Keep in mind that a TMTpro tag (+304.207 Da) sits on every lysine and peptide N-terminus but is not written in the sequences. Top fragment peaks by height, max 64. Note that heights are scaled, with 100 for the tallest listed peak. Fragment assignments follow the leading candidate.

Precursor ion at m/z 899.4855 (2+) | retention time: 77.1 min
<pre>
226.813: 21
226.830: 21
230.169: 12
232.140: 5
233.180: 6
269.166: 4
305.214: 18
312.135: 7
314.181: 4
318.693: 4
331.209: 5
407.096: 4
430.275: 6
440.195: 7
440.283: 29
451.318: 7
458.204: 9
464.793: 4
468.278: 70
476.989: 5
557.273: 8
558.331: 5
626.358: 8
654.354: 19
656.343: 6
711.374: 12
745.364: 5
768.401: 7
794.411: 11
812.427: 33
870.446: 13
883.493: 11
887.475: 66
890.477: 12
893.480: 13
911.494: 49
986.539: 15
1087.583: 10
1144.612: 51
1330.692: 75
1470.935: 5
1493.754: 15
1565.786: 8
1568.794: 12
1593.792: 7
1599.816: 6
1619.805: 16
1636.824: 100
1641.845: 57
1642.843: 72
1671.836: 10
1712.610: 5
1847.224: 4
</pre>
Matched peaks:
  232.14 y2
  331.21 y3
  430.28 y4
  558.33 y5
  887.48 y8
  986.54 y9
  1087.58 y10
  1144.61 y11
  1330.69 y12
  468.28 b1
  654.35 b2
  711.37 b3
  812.43 b4
  911.49 b5
  314.18 y3-NH3
  870.45 y8-NH3
  794.41 b4-H2O
  893.48 b5-H2O
  440.28 a1
  626.36 a2
  883.49 a5
  890.48 parent-H2O++
  458.20 internal-PMTQ
  557.27 internal-PMTQV
  656.34 internal-PMTQVV
  305.21 cleaved tag
Likeliest peptide: YWGTVPMTQVVGR
Posterior probability: 99%
Error: -0.2 ppm
Intensity explained: 57%
Cleavages seen: 9 of 12
Protein match: Signal peptidase I (B9G79_14245, A0A1Z3NB38)
Protein positions: 180-192
Organism: Bdellovibrio bacteriovorus
Measured neutral mass: 1796.956 Da

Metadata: Sample: Bdellovibrio bacteriovorus HD100. The sample: strain: HD100 and K-12 MG1655; material: cell pellet; genotype: wild type; medium: Ca/HEPES buffer. The digestion used trypsin. The peptides were measured on Orbitrap Fusion Lumos.